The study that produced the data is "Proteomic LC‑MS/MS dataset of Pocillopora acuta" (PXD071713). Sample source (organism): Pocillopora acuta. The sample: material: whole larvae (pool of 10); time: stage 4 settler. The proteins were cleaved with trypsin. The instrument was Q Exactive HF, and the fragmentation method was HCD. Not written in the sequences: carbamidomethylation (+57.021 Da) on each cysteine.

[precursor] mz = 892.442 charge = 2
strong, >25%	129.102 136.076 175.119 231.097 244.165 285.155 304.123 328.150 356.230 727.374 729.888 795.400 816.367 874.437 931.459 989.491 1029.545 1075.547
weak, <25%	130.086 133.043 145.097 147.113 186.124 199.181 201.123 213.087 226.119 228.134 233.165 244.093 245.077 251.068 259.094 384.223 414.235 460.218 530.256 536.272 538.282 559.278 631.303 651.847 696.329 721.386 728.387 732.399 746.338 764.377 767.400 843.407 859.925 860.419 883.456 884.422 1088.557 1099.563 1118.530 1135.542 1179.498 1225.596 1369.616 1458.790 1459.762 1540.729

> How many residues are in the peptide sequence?
Its length is 15 residues.

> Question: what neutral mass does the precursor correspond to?
Using (m/z − 1.00728) × 2, the mass is 1782.869 Da.

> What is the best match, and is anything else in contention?
- KSDDIHVPQLDYEPK, high, 90%

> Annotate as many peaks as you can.
147.113  y1
244.165  y2
536.272  y4
764.377  y6
989.491  y8
1088.557  y9
727.374  y12^2
559.278  b5
696.329  b6
795.400  b7
1540.729  b13
129.102  y1-H2O
130.086  y1-NH3
874.437  b8-H2O
767.400  a7
746.338  internal PQLDYE
136.076  Imm-Y